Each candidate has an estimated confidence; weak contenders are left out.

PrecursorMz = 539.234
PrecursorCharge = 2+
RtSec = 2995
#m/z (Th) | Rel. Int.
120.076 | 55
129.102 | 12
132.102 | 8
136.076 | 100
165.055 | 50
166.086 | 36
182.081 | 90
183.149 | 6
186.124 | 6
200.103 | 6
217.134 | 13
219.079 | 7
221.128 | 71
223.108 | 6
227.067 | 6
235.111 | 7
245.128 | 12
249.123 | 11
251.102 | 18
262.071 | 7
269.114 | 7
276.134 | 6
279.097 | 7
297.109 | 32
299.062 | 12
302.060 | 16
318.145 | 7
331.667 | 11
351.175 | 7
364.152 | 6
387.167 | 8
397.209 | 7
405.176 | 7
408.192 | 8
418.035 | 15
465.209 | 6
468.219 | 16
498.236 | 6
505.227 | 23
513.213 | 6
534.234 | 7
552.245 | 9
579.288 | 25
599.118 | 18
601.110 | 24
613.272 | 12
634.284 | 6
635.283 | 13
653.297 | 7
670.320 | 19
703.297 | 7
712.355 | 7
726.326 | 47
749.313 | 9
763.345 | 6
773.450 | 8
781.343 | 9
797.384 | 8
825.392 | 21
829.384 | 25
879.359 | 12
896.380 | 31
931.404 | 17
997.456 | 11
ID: FPYGSTQDY
Confidence: 98%
Mods: none
Chemical formula: C50H64N10O17
Calculated monoisotopic mass: 1076.4451 Da
Matched intensity: 35%
Backbone bonds with an ion: 7 of 8
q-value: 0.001
Protein match: Sacsin (SACS, Q9NZJ4)
Taxon: Homo sapiens
Measured neutral mass: 1076.453 Da
Ion assignments: 182.081 (y1 +Y); 297.109 (y2 +D); 245.128 (b2 +FP); 408.192 (b3 +Y); 465.209 (b4 +G); 552.245 (b5 +S); 653.297 (b6 +T); 781.343 (b7 +Q); 896.380 (b8 +D); 279.097 (y2-H2O); 534.234 (b5-H2O); 635.283 (b6-H2O); 763.345 (b7-H2O); 879.359 (b8-NH3); 217.134 (a2); 318.145 (int PYG); 405.176 (int PYGS); 634.284 (int PYGSTQ); 136.076 (imm(Y))

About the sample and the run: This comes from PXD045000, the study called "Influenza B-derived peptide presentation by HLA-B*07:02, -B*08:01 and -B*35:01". This sample is of Homo sapiens origin. Sample details: strain: C1R.B*35:01; material: B-lymphoblastoid cells; genotype: transfected with HLA-B*35:01; treatment: uninfected; extract: HLA class I peptides immunopurified with W6/32 antibody; fraction: pool 6. Note that the peptides were measured with no protease digestion. Recorded on Q Exactive.